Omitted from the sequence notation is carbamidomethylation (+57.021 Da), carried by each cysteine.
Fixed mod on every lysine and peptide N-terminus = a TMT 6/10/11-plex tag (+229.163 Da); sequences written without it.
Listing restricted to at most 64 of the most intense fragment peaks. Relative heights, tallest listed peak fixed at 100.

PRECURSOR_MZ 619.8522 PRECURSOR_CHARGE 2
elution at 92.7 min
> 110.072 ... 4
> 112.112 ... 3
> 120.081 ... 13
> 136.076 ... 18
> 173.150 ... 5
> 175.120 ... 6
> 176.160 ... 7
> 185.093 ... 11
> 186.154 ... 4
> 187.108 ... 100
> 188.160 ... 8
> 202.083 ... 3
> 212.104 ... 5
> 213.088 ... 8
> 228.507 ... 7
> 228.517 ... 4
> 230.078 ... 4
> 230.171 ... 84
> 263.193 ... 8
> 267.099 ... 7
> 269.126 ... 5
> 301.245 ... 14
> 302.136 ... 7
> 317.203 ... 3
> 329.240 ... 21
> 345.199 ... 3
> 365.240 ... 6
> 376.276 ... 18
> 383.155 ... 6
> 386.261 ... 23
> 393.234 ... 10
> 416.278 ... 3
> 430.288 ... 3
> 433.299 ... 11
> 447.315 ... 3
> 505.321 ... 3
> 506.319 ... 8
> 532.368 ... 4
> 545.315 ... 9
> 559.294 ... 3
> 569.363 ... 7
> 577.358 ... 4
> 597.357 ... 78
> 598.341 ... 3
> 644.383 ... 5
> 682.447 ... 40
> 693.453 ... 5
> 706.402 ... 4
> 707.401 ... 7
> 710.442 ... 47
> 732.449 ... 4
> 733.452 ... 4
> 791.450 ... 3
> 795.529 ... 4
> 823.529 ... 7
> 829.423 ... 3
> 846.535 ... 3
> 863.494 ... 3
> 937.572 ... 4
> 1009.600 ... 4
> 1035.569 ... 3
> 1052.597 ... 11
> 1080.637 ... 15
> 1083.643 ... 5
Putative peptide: VGPNLINDPA - 99%
Molecular formula: C52[13C]4H92N13[15N]O17
Calculated monoisotopic mass: 1237.6869 Da
Backbone bonds with an ion: 7 of 9
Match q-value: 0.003
Observed mass: 1237.690 Da
Cleavage: one end was not made by the enzyme
Order not shown by the fragments: P3-N4, P9-A10
Fragment annotation:
187.108 y2
230.171 cleaved tag
597.357 b4
710.442 b5
682.447 a5
386.261 b2
329.240 b1
301.245 a1
1052.597 b8
185.093 int. DP-CO
213.088 int. DP
302.136 y3
569.363 a4
823.529 b6
269.126 int. GPN
212.104 int. PN
937.572 b7
230.078 int. ND
795.529 a6
1035.569 b8-NH3
202.083 int. ND-CO

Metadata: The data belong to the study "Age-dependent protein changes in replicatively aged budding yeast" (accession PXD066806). The sample was taken from Saccharomyces cerevisiae. Sample details: strain: BY4743 (diploid); material: isolated nuclei. Peptides were produced with trypsin as the protease. Data were collected on Q Exactive.